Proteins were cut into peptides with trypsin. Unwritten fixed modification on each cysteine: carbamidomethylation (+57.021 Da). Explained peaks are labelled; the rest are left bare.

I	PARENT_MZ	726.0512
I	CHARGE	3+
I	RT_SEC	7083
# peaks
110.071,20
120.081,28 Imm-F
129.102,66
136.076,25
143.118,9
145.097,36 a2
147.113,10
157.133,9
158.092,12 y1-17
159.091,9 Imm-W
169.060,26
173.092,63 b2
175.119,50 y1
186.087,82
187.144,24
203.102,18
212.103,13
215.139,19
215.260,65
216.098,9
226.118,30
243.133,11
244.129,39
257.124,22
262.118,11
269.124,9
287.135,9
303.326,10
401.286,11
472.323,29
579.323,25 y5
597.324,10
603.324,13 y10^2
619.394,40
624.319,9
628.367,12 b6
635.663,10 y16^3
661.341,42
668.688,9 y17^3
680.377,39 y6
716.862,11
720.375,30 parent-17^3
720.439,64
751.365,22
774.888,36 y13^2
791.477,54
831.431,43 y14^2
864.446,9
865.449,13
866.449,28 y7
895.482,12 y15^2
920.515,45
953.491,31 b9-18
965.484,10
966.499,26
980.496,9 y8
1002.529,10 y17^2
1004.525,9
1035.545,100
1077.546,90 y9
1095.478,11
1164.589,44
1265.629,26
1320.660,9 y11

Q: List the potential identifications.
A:
#1 TAVDKIDIDKPNWTFVASR (0.99)